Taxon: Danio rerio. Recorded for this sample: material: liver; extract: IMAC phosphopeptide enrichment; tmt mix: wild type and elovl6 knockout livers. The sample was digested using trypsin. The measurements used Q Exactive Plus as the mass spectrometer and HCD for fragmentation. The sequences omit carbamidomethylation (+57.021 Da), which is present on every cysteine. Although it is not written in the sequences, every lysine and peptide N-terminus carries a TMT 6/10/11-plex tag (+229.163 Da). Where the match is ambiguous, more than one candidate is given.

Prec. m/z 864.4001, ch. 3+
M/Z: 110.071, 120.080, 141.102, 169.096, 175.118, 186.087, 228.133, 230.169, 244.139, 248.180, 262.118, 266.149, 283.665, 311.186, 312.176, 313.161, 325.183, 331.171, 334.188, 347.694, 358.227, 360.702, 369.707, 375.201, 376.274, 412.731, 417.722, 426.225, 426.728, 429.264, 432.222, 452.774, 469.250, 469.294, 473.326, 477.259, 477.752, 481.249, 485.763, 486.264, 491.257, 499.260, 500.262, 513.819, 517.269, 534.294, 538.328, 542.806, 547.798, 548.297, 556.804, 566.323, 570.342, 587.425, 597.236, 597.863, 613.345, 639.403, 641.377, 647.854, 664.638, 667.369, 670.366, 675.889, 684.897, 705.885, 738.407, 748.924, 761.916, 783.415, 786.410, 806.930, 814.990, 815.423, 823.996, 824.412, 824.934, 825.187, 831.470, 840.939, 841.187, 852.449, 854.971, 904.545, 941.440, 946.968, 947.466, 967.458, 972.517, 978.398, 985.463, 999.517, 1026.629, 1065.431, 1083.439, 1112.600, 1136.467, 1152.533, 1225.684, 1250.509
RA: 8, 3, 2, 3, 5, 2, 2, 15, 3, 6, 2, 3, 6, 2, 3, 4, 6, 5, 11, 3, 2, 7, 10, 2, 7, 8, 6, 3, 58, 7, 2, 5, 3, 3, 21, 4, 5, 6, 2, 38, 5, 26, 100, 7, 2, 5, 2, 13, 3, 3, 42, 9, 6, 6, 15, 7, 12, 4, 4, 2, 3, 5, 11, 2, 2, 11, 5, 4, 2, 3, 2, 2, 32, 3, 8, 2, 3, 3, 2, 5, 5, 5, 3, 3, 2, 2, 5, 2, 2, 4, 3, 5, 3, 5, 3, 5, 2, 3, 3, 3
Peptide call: GAAHTANFLLNASGGTTT(ph)PASS(ph)R
Probability correct: 50%
Close rivals: GAAHTANFLLNASGGTTT(ph)PAS(ph)SR, 15%; GAAHTANFLLNAS(ph)GGTTTPASS(ph)R, 10%; GAAHTANFLLNASGGT(ph)TTPASS(ph)R, 10%
Matched peaks (top candidate): 175.118 (y(1)) | 597.236 (y(5)) | 358.227 (b(2)) | 429.264 (b(3)) | 566.323 (b(4)) | 283.665 (b(4)²⁺) | 667.369 (b(5)) | 334.188 (b(5)²⁺) | 738.407 (b(6)) | 369.707 (b(6)²⁺) | 852.449 (b(7)) | 426.728 (b(7)²⁺) | 999.517 (b(8)) | 500.262 (b(8)²⁺) | 1112.600 (b(9)) | 556.804 (b(9)²⁺) | 1225.684 (b(10)) | 613.345 (b(10)²⁺) | 670.366 (b(11)²⁺) | 705.885 (b(12)²⁺) | 244.139 (y(2)-H3PO4) | 331.171 (y(3)-H3PO4) | 499.260 (y(5)-H3PO4) | 1083.439 (y(11)-H3PO4) | 325.183 (b(5)-H2O²⁺) | 360.702 (b(6)-H2O²⁺) | 417.722 (b(7)-H2O²⁺) | 491.257 (b(8)-H2O²⁺) | 547.798 (b(9)-H2O²⁺) | 538.328 (a(4)) | 141.102 (PA-CO internal) | 169.096 (PA internal) | 186.087 (AN internal) | 228.133 (LN internal) | 262.118 (NF internal) | 375.201 (NFL internal) | 110.071 (immonium H) | 120.080 (immonium F) | 230.169 (intact tag) | 548.297 (b(9)-H2O²⁺ 13C)